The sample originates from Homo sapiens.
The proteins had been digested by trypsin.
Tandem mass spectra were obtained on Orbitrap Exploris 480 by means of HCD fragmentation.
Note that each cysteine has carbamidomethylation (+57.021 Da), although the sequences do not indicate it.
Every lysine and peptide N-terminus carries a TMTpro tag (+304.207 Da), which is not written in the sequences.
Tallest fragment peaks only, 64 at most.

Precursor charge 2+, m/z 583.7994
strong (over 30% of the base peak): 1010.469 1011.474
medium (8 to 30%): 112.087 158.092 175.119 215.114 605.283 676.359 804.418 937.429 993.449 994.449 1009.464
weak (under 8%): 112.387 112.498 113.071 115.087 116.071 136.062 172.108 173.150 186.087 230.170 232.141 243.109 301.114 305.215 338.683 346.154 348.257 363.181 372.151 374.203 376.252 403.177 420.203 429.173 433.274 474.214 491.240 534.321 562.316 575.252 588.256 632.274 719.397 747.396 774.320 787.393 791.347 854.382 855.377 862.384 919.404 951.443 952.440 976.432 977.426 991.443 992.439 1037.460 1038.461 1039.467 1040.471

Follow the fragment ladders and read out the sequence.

A precursor at m/z 583.7994 with charge 2+ means a neutral mass of 1165.584 Da.

y ladder, read from the C-terminal end, beginning with water plus a proton (19.018):
y1 175.119: +156.101 = R
y2 232.141: +57.022 = G
y3 363.181: +131.040 = M
y4 420.203: +57.022 = G
y5 491.240: +71.037 = A
y6 605.283: +114.043 = N
y? 791.347: +186.064 = possibly W, or A + D, or E + G
Last y ion to whole peptide (MH+): 375.24 = A with the terminal +304.21

Here is the b series, read from the N-terminus and starting from a proton (1.007):
b1 376.252: +375.245 = A with the terminal +304.21
b2 433.274: +57.022 = G
b3 562.316: +129.042 = E
b4 676.359: +114.043 = N
b5 747.396: +71.037 = A
b6 804.418: +57.022 = G
Subtract the last b ion from the whole peptide (MH+, less water): 344.16 = residues left unassigned

This spectrum was matched to AGENAGMGR, which has a computed mass of 1165.583 Da.

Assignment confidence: 0.99
Annotated peaks: 112.087 immonium R-NH3, 158.092 y1-NH3, 175.119 y1, 215.114 y2-NH3, 232.141 y2, 243.109 int(NAG), 301.114 int(GEN), 305.215 tag ion, 346.154 y3-NH3, 348.257 a1, 363.181 y3, 372.151 int(GENA), 376.252 b1, 403.177 y4-NH3, 420.203 y4, 433.274 b2, 474.214 y5-NH3, 491.240 y5, 534.321 a3, 562.316 b3, 588.256 y6-NH3, 605.283 y6, 676.359 b4, 719.397 a5, 747.396 b5, 774.320 y8-NH3, 787.393 b6-NH3, 791.347 y8, 804.418 b6